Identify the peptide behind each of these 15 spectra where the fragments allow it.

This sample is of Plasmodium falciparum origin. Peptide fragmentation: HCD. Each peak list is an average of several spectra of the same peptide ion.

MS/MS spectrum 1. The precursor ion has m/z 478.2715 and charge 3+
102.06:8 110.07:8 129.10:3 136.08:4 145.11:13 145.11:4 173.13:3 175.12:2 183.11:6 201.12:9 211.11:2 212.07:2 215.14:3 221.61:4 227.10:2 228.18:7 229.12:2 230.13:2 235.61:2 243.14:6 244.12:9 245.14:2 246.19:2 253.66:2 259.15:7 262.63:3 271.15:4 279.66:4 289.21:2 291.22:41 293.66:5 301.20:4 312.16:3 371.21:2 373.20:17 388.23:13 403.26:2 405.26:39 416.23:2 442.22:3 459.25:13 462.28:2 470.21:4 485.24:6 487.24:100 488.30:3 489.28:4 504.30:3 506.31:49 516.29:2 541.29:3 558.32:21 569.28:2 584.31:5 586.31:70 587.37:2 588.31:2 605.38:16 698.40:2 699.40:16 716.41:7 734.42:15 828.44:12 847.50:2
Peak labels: {"487.24": "b3", "586.31": "b4", "506.31": "y3", "291.22": "y1", "405.26": "y2", "558.32": "a4", "373.20": "b2", "699.40": "b5", "605.38": "y4", "734.42": "y5", "459.25": "a3", "145.11": "tag ion", "388.23": "y2-NH3", "828.44": "b6", "201.12": "int(VT)", "102.06": "imm. E", "259.15": "b1", "716.41": "y5-H2O", "243.14": "int(IE)", "183.11": "int(VT-H2O)", "470.21": "b3-NH3", "489.28": "y3-NH3", "173.13": "int(VT-CO)", "215.14": "int(IE-CO)", "488.30": "y3-H2O", "847.50": "y6", "569.28": "b4-NH3", "253.66": "y3 2+", "245.14": "y3-NH3 2+", "211.11": "int(EV-H2O)", "587.37": "y4-H2O", "229.12": "int(EV)"}
Sequence: (+144.10)-NNNVIEVTNK(+144.10)
Confidence in the match: 99%
Mods: an iTRAQ 4-plex tag on the N-terminus and an iTRAQ 4-plex tag on K10
Share of listed intensity explained: 82%
Bonds covered: 9 of 9

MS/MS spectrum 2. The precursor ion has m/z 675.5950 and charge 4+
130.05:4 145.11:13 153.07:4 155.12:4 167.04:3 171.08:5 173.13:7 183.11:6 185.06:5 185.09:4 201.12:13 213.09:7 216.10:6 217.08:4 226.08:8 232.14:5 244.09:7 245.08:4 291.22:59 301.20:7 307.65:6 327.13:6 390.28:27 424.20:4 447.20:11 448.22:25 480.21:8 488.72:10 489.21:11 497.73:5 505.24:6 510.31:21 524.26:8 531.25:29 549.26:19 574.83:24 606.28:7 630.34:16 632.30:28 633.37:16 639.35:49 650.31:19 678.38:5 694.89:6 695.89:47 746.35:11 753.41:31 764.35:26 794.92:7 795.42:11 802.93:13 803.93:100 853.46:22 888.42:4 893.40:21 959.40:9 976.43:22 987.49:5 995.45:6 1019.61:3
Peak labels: {"803.93": "y11 2+", "291.22": "y1", "639.35": "y8 2+", "695.89": "y9 2+", "753.41": "y10 2+", "531.25": "b4-H2O", "632.30": "b5-H2O", "390.28": "y2", "764.35": "b6", "448.22": "b3", "574.83": "y7 2+", "853.46": "y12 2+", "976.43": "b8-H2O", "510.31": "y6 2+", "893.40": "b7", "549.26": "b4", "650.31": "b5", "633.37": "y4", "630.34": "y8-H2O 2+", "145.11": "tag ion", "201.12": "int(TV)", "795.42": "y11-NH3 2+", "746.35": "b6-H2O", "226.08": "int(NE-H2O)", "794.92": "y11-H2O 2+", "173.13": "int(TV-CO)", "244.09": "int(NE)", "183.11": "int(TV-H2O)", "216.10": "int(TN)", "232.14": "b1", "217.08": "int(SE)", "1019.61": "y6"}
Sequence: (+144.10)-SSETTNETVTDIEENK(+144.10)NEVK(+144.10)
Confidence in the match: 99%
Mods: an iTRAQ 4-plex tag on the N-terminus, an iTRAQ 4-plex tag on K16 and an iTRAQ 4-plex tag on K20
Share of listed intensity explained: 80%
Bonds covered: 16 of 19
Taxon: Plasmodium falciparum

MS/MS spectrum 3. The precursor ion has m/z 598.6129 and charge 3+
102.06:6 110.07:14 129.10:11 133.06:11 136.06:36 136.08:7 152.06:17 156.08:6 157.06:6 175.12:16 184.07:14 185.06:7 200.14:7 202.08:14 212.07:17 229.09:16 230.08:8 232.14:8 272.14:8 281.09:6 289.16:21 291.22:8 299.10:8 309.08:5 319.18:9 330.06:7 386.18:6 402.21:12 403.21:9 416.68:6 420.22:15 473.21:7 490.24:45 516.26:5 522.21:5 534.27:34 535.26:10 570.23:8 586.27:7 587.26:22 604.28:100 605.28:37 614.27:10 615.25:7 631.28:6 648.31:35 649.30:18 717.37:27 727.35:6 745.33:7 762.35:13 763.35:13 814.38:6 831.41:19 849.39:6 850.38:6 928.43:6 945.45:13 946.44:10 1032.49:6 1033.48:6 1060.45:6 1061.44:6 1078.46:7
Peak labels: {"604.28": "y5", "490.24": "y4", "605.28": "y5 iso1", "648.31": "b5", "534.27": "b4", "717.37": "y6", "587.26": "y5-NH3", "289.16": "y2", "831.41": "y7", "649.30": "b5 iso1", "175.12": "y1", "229.09": "int(NN)", "420.22": "b3", "202.08": "int(NS)", "184.07": "int(NS-H2O)", "762.35": "b6", "763.35": "b6 iso1", "945.45": "y8", "402.21": "b3-H2O", "946.44": "y8 iso1", "535.26": "b4 iso1", "403.21": "y3", "319.18": "b2", "272.14": "y2-NH3", "232.14": "b1", "586.27": "y5-H2O", "745.33": "b6-NH3", "928.43": "y8-NH3", "631.28": "b5-NH3", "1061.44": "b9-NH3 iso1", "1060.45": "b9-NH3", "849.39": "b7", "814.38": "y7-NH3", "850.38": "b7 iso1", "386.18": "y3-NH3", "1032.49": "y9", "1033.48": "y9 iso1", "516.26": "b4-H2O"}
Sequence: (+144.10)-SSTNNNSNNINSNNR
Confidence in the match: 99%
Mods: an iTRAQ 4-plex tag on the N-terminus
Share of listed intensity explained: 72%
Bonds covered: 14 of 14

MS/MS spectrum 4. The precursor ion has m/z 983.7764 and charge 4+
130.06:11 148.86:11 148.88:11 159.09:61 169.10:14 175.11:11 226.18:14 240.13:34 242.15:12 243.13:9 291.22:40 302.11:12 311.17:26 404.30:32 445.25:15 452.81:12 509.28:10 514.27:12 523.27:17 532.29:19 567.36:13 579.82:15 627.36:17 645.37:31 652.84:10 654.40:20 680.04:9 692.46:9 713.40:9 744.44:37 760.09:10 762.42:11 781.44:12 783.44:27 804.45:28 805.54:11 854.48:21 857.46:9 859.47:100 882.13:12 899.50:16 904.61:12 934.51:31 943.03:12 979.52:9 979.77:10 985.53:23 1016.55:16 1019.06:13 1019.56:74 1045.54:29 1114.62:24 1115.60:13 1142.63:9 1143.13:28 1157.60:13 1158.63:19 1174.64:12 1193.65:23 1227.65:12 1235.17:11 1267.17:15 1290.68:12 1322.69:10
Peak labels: {"859.47": "b7", "159.09": "imm. W", "291.22": "y1", "744.44": "b6", "645.37": "b5", "934.51": "y14-NH3 2+", "1045.54": "b8", "1143.13": "y18 2+", "1114.62": "y17 2+", "1193.65": "y19 2+", "1158.63": "b9", "532.29": "b4", "627.36": "b5-H2O", "899.50": "y13 2+", "1016.55": "y15 2+", "1267.17": "y20 2+", "445.25": "b3", "904.61": "y5", "452.81": "y5 2+", "781.44": "y11 2+", "242.15": "int(LQ)", "943.03": "y14 2+", "302.11": "int(DW)", "514.27": "b4-H2O", "762.42": "y18 3+", "1235.17": "y20-CH4SO 2+", "805.54": "y4", "979.77": "p-NH3 4+ iso1", "1322.69": "y21-NH3 2+", "692.46": "y3", "243.13": "int(IE)", "979.52": "p-NH3 4+"}
Sequence: (+144.10)-TAQSIVDWLLQM(+15.99)TGPVFSHVEGNIEDVLK(+144.10)EK(+144.10)
Confidence in the match: 99%
Mods: an iTRAQ 4-plex tag on the N-terminus, oxidation on M12, an iTRAQ 4-plex tag on K29 and an iTRAQ 4-plex tag on K31
Share of listed intensity explained: 55%
Bonds covered: 19 of 30

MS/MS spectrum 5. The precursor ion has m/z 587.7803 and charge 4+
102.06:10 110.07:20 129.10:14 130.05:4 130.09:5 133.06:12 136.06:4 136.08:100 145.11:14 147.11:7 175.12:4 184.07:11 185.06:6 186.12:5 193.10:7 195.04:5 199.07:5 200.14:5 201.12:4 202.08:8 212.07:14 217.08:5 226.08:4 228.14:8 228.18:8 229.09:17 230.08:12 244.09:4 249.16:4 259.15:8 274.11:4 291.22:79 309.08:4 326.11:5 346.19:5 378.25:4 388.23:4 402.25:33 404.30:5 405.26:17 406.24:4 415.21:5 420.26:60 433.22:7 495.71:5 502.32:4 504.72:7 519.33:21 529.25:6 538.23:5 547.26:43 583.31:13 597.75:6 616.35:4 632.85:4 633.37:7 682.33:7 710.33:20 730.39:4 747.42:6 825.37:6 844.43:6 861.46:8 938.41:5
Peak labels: {"136.08": "imm. Y", "291.22": "y1", "420.26": "y2", "547.26": "b4", "402.25": "y2-H2O", "519.33": "y3", "710.33": "b5", "229.09": "int(NN)", "145.11": "tag ion", "184.07": "int(SN-H2O)", "102.06": "imm. E", "259.15": "b1", "861.46": "y6", "202.08": "int(SN)", "228.14": "int(IN)", "633.37": "y4", "433.22": "b3", "682.33": "a5", "844.43": "y6-NH3", "747.42": "y5", "529.25": "b4-H2O", "217.08": "int(SE)", "415.21": "b3-H2O", "346.19": "b2", "200.14": "int(IN-CO)", "938.41": "b7", "199.07": "int(SE-H2O)", "274.11": "int(SEG)", "616.35": "y4-NH3", "730.39": "y5-NH3"}
Sequence: (+144.10)-NSSNYNNSEGYINNNVEK(+144.10)
Confidence in the match: 99%
Mods: an iTRAQ 4-plex tag on the N-terminus and an iTRAQ 4-plex tag on K18
Share of listed intensity explained: 69%
Bonds covered: 12 of 17

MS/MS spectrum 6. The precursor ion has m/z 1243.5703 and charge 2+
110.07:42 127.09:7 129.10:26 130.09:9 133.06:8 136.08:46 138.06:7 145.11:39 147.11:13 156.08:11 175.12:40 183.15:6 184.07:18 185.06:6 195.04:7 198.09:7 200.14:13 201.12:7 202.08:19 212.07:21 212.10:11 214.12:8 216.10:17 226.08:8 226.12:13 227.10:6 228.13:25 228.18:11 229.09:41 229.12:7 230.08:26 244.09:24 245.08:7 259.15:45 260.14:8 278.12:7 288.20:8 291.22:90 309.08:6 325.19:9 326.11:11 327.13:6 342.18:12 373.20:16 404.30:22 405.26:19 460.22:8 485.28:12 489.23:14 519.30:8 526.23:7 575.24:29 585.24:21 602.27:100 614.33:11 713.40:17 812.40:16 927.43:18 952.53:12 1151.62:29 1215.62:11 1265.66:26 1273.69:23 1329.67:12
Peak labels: {"602.27": "b4", "259.15": "b1", "175.12": "y1", "145.11": "tag ion", "1151.62": "y10-CH4SO", "1265.66": "y11-CH4SO", "585.24": "b4-NH3", "927.43": "b7", "713.40": "y6-CH4SO", "812.40": "b6", "373.20": "b2", "485.28": "y4-CH4SO", "1329.67": "y11", "342.18": "int(NNI)", "614.33": "y5-CH4SO", "1215.62": "y10", "325.19": "int(NPI)", "288.20": "y2", "327.13": "int(DNP)"}
Sequence: (+144.10)-NNDNPIDDDNPNNIVEM(+15.99)NLR
Confidence in the match: 90%
Mods: an iTRAQ 4-plex tag on the N-terminus and oxidation on M17
Share of listed intensity explained: 38%
Bonds covered: 9 of 19

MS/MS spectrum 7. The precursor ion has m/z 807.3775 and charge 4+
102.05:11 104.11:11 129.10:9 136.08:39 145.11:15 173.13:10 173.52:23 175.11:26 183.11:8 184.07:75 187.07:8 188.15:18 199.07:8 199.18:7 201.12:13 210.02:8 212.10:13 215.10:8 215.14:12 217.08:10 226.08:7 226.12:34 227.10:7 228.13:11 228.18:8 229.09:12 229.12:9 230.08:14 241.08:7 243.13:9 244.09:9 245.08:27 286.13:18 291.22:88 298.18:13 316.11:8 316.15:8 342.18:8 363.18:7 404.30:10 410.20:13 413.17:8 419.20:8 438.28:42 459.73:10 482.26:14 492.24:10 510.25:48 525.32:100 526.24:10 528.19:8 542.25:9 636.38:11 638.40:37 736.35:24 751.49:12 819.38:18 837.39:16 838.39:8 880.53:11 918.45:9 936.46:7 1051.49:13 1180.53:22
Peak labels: {"525.32": "y3", "291.22": "y1", "510.25": "b3", "438.28": "y2", "638.40": "y4", "245.08": "int(DE)", "736.35": "b5", "1180.53": "b9", "819.38": "b6-H2O", "837.39": "b6", "145.11": "tag ion", "482.26": "a3", "1051.49": "b8", "201.12": "int(TV)", "751.49": "y5", "215.14": "int(EI-CO)", "102.05": "imm. E", "880.53": "y6", "217.08": "int(DE-CO)", "492.24": "b3-H2O", "173.13": "int(TV-CO)", "918.45": "b7-H2O", "243.13": "int(EI)", "229.12": "int(LD)", "542.25": "int(PETVD)", "316.15": "int(TVD)", "187.07": "int(EG)", "183.11": "int(TV-H2O)", "838.39": "b6 iso1", "215.10": "int(VD)", "316.11": "int(EGE)", "363.18": "b2", "936.46": "b7", "227.10": "int(PE)"}
Sequence: (+144.10)-MSFPETVDEILDVS(+79.97)EDEGEELISFK(+144.10)
Confidence in the match: 99%
Mods: an iTRAQ 4-plex tag on the N-terminus, phosphorylation on S14 and an iTRAQ 4-plex tag on K25
Share of listed intensity explained: 59%
Bonds covered: 13 of 24

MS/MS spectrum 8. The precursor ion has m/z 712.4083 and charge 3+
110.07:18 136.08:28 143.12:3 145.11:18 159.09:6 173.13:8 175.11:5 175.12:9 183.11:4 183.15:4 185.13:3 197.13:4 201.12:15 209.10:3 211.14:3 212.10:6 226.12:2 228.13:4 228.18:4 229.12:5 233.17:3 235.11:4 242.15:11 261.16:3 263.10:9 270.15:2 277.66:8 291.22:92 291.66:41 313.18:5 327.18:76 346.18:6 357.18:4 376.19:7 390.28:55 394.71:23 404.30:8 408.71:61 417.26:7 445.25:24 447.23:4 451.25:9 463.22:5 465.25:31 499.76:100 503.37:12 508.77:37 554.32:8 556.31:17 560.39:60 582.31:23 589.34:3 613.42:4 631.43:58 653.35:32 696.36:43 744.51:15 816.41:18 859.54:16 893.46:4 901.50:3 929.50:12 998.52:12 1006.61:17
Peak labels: {"499.76": "b8-H2O 2+", "291.22": "y1", "327.18": "b5 2+", "408.71": "b6 2+", "560.39": "y4", "631.43": "y5", "390.28": "y2", "696.36": "b11 2+", "291.66": "b4 2+", "508.77": "b8 2+", "653.35": "b5", "465.25": "b7 2+", "136.08": "imm. Y", "445.25": "b3", "582.31": "b4", "816.41": "b6", "145.11": "tag ion", "110.07": "imm. H", "1006.61": "y8", "556.31": "b9-H2O 2+", "859.54": "y7", "744.51": "y6", "201.12": "int(LS)", "503.37": "y3", "929.50": "b7", "998.52": "b8-H2O", "242.15": "int(IAG)", "263.10": "int(FD)", "173.13": "int(LS-CO)", "554.32": "a4", "417.26": "a3", "376.19": "int(IFD)", "346.18": "b2", "463.22": "int(SIFD)", "229.12": "int(DI)", "235.11": "int(AY)", "447.23": "int(FDIA)", "357.18": "int(DIAG)", "183.11": "int(LS-H2O)", "233.17": "int(IF-CO)", "261.16": "int(IF)", "209.10": "int(HA)", "185.13": "int(IA)", "901.50": "a7"}
Sequence: (+144.10)-SNVHAYLSIFDIAGLVK(+144.10)
Confidence in the match: 99%
Mods: an iTRAQ 4-plex tag on the N-terminus and an iTRAQ 4-plex tag on K17
Share of listed intensity explained: 90%
Bonds covered: 15 of 16

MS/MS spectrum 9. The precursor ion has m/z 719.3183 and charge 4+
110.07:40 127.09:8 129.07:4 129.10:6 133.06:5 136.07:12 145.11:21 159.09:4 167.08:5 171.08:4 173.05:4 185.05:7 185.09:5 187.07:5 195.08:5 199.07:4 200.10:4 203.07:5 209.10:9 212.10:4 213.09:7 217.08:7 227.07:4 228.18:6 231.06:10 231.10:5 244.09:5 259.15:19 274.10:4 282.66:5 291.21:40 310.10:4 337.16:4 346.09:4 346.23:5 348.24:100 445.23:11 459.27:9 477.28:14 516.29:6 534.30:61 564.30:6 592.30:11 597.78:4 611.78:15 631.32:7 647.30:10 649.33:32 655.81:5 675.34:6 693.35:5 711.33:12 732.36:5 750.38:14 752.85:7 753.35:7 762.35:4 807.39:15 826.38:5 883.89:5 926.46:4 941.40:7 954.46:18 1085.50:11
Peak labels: {"348.24": "y2", "534.30": "y4", "291.21": "y1", "110.07": "imm. H", "649.33": "y5", "145.11": "tag ion", "259.15": "b1", "954.46": "b6", "807.39": "b5", "611.78": "b8 2+", "477.28": "y3", "750.38": "y6", "711.33": "b10 2+", "592.30": "b3", "445.23": "b2", "1085.50": "b7", "231.06": "int(DD)", "647.30": "b9 2+", "459.27": "y3-H2O", "209.10": "int(HA)", "941.40": "b14 2+", "217.08": "int(TD)", "753.35": "b11-NH3 2+", "752.85": "b11-H2O 2+", "213.09": "int(TE-H2O)", "631.32": "y5-H2O", "675.34": "b4-H2O", "564.30": "a3", "516.29": "y4-H2O", "826.38": "b12 2+", "883.89": "b13 2+", "693.35": "b4", "244.09": "int(DQ)", "203.07": "int(DD-CO)", "187.07": "int(GE)", "732.36": "y6-H2O", "231.10": "int(TE)", "926.46": "a6", "159.09": "imm. W", "173.05": "int(DG)", "199.07": "int(TD-H2O)", "346.09": "int(DDD)", "200.10": "int(AQ)", "337.16": "int(HAQ)", "274.10": "int(TDG)"}
Sequence: (+144.10)-NWFTNFMHAQTEDDDQTDGEGK(+144.10)
Confidence in the match: 99%
Mods: an iTRAQ 4-plex tag on the N-terminus and an iTRAQ 4-plex tag on K22
Share of listed intensity explained: 86%
Bonds covered: 19 of 21

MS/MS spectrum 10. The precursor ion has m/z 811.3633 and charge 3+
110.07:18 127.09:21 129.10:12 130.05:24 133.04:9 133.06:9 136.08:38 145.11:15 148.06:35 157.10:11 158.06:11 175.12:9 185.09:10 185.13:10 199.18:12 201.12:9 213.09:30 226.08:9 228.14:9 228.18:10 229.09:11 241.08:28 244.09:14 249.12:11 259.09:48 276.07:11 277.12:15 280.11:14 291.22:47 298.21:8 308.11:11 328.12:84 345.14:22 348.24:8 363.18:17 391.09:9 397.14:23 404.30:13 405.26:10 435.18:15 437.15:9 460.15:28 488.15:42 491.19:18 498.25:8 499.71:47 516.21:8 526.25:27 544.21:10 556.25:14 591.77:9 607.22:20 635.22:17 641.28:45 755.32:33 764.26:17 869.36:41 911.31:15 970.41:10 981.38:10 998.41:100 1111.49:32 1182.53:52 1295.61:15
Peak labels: {"998.41": "b7", "328.12": "int(PDD)", "1182.53": "b9", "259.09": "y2-H2O", "641.28": "b4", "488.15": "int(PDDC(+57.02))", "869.36": "b6", "136.08": "imm. Y", "148.06": "y1", "755.32": "b5", "1111.49": "b8", "526.25": "b3", "130.05": "y1-H2O", "764.26": "int(PDDC(+57.02)FE)", "363.18": "b2", "635.22": "int(PDDC(+57.02)F)", "1295.61": "b10", "145.11": "tag ion", "911.31": "y7", "981.38": "b7-NH3", "970.41": "a7", "391.09": "int(DDC(+57.02))", "133.04": "imm. C(cam)", "437.15": "int(C(+57.02)FE)", "298.21": "int(LAL)", "498.25": "a3"}
Sequence: (+144.10)-SMYDNNELALIIPDDC(+57.02)FEE
Confidence in the match: 99%
Mods: an iTRAQ 4-plex tag on the N-terminus and carbamidomethylation on C16
Share of listed intensity explained: 56%
Bonds covered: 11 of 18

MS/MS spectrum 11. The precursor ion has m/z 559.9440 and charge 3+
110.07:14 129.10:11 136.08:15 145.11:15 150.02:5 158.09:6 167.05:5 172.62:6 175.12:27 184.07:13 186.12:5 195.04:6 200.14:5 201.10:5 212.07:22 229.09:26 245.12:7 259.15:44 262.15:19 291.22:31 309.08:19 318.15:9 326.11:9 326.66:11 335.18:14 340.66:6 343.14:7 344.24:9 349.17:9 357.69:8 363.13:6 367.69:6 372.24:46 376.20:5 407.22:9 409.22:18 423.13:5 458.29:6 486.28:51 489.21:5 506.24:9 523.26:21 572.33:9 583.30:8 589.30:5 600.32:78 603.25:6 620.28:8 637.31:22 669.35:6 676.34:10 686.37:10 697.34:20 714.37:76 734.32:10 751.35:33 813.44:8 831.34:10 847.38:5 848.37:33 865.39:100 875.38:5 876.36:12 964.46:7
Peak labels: {"865.39": "y7", "600.32": "b4", "714.37": "b5", "486.28": "b3", "372.24": "b2", "259.15": "b1", "751.35": "y6", "848.37": "y7-NH3", "175.12": "y1", "229.09": "int(NN)", "637.31": "y5", "523.26": "y4", "697.34": "b5-NH3", "262.15": "y2", "409.22": "y3", "145.11": "tag ion", "686.37": "a5", "734.32": "y6-NH3", "344.24": "a2", "506.24": "y4-NH3", "572.33": "a4", "583.30": "b4-NH3", "620.28": "y5-NH3", "813.44": "b6", "245.12": "y2-NH3", "964.46": "y8", "343.14": "int(NNN)", "158.09": "y1-NH3", "458.29": "a3", "847.38": "y7-H2O", "201.10": "int(NN-CO)"}
Sequence: (+144.10)-NINNNVNNNNFSR
Confidence in the match: 99%
Mods: an iTRAQ 4-plex tag on the N-terminus
Share of listed intensity explained: 70%
Bonds covered: 12 of 12
Taxon: Plasmodium falciparum

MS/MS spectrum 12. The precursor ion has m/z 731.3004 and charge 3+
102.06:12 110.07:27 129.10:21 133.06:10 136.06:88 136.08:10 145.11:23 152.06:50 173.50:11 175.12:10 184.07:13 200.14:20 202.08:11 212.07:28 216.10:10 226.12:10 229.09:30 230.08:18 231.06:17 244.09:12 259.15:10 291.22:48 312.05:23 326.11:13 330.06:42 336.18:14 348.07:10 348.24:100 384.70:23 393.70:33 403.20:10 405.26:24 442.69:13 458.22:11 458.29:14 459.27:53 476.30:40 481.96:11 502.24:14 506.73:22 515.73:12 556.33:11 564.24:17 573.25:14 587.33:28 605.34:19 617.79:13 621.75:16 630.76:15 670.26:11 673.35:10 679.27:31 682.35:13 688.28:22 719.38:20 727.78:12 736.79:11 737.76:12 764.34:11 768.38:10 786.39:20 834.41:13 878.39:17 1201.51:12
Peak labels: {"348.24": "y2", "459.27": "y3-NH3", "291.22": "y1", "476.30": "y3", "393.70": "b6-H3PO4 2+", "587.33": "y4-H2O", "145.11": "tag ion", "688.28": "b11-H3PO4 2+", "786.39": "b6-H3PO4", "719.38": "y5", "605.34": "y4", "630.76": "b10-H3PO4 2+", "458.29": "y3-H2O", "336.18": "b5-H3PO4 2+", "573.25": "b9-H3PO4 2+", "442.69": "b6 2+", "834.41": "y6", "515.73": "b8-H3PO4 2+", "102.06": "imm. E", "556.33": "b4-H3PO4", "458.22": "b7-H3PO4 2+"}
Sequence: (+144.10)-RVSS(+79.97)DDEDDDDNEQGK(+144.10)
Confidence in the match: 75%
Runners-up: (+144.10)-RVS(+79.97)SDDEDDDDNEQGK(+144.10) 25%

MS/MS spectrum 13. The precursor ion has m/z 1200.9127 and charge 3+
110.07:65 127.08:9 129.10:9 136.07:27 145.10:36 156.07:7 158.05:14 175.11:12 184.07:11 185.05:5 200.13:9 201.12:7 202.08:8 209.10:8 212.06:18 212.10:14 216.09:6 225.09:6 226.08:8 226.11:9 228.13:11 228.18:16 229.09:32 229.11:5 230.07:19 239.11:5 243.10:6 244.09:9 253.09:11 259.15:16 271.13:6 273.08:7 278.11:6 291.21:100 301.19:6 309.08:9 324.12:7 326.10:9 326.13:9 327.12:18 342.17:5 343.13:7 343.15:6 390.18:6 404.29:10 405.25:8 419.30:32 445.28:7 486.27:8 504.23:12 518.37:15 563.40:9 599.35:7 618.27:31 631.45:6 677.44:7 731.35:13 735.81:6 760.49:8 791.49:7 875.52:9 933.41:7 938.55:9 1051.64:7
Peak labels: {"291.21": "y1", "110.07": "imm. H", "145.10": "tag ion", "618.27": "b4", "327.12": "int(PND)", "259.15": "b1", "731.35": "b5", "504.23": "b3", "563.40": "y2", "938.55": "y5", "791.49": "y4", "1051.64": "y6", "933.41": "b7", "677.44": "y3", "390.18": "b2", "342.17": "int(NNI)"}
Sequence: (+144.10)-NMNNISDTDGSPNDFTSIDTHELFNNK(+144.10)K(+144.10)
Confidence in the match: 90%
Mods: an iTRAQ 4-plex tag on the N-terminus, an iTRAQ 4-plex tag on K27 and an iTRAQ 4-plex tag on K28
Share of listed intensity explained: 42%
Bonds covered: 12 of 27

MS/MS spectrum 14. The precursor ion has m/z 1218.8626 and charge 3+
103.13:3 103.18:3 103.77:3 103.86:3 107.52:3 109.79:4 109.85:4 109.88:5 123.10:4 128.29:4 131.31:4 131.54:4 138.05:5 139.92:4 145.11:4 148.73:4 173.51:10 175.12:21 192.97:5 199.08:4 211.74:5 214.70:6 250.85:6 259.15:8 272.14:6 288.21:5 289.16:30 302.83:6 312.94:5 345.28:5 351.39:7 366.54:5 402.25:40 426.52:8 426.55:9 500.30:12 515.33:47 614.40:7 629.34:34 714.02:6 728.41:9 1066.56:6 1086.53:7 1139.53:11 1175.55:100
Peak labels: {"515.33": "y4", "402.25": "y3", "629.34": "b4", "289.16": "y2", "175.12": "y1", "500.30": "b3", "728.41": "b5", "259.15": "b1", "614.40": "y5", "1086.53": "b8", "272.14": "y2-NH3", "145.11": "tag ion"}
Sequence: (+144.10)-NIQEVNEDT(+79.97)GPVNEQSDDDNNNNM(+15.99)NVIINR
Confidence in the match: 45%
Runners-up: (+144.10)-NIQEVNEDTGPVNEQS(+79.97)DDDNNNNM(+15.99)NVIINR 45%

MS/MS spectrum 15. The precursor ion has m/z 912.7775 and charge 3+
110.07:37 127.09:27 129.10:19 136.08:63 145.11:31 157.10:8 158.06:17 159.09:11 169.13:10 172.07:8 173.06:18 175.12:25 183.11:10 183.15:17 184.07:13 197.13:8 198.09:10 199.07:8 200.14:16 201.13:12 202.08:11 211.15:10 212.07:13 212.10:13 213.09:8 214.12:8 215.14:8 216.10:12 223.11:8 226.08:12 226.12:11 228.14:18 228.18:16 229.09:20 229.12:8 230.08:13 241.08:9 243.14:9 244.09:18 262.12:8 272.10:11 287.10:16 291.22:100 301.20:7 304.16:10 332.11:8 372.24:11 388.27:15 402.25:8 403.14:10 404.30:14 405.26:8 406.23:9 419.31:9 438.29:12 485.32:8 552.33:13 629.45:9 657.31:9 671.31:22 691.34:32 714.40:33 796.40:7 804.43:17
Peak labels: {"691.34": "b5", "145.11": "tag ion", "175.12": "y1", "804.43": "b6", "304.16": "y2", "406.23": "a3"}
Sequence: (+144.10)-STTQEILEETQSVNEEIVEEER
Confidence in the match: 60%